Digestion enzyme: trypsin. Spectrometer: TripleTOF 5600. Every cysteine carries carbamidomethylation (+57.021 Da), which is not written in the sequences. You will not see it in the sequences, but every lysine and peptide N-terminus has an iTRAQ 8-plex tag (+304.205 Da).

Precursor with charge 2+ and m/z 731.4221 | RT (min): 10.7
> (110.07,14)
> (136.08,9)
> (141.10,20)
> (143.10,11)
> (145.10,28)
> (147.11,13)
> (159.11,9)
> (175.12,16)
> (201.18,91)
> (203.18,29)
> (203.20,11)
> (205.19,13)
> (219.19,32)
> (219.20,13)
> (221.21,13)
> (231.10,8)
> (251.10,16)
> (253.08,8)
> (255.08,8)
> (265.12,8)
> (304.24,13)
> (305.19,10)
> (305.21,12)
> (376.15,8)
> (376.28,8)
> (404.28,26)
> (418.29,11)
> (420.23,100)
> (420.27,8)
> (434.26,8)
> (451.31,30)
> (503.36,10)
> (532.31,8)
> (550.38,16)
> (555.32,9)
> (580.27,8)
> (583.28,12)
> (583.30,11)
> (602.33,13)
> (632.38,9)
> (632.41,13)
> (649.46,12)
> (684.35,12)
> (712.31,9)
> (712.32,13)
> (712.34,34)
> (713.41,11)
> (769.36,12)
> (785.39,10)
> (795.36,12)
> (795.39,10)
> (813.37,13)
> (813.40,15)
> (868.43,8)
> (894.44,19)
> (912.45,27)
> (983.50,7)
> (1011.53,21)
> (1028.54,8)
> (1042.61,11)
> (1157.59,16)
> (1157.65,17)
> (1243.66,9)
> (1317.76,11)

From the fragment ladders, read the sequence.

The precursor at m/z 731.4221, charge 2+, has a neutral mass of 1460.830 Da.

y series, C-terminal end first, starting from the mass of water plus a proton (19.018):
y2 550.38: +531.36 = a mass that would fit K(+304.21) + V
y3 649.46: +99.08 = V
y 1042.61: +393.15 = a gap of unknown composition
Between the last y ion and the whole peptide (MH+): 419.23 = D with the terminal +304.21

b series, N-terminal residue first, counted from a proton (1.007):
b1 420.23: +419.22 = D with the terminal +304.21
b2 583.30: +163.07 = Y
b3 712.34: +129.04 = E
b4 813.40: +101.06 = T
b5 912.45: +99.05 = V
b6 1011.53: +99.08 = V
Going from the last b ion to the whole peptide (MH+ minus water): 432.30 = K(+304.21)

matched_peptide = DYETVVK; calculated_mass = 1460.834 Da.

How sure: 99%
Fragment annotation: 550.38 = y2 | 649.46 = y3 | 1042.61 = y6 | 420.23 = b1 | 583.30 = b2 | 712.34 = b3 | 813.40 = b4 | 912.45 = b5 | 1011.53 = b6 | 795.39 = b4-H2O | 894.44 = b5-H2O | 555.32 = a2 | 684.35 = a3 | 305.21 = intact tag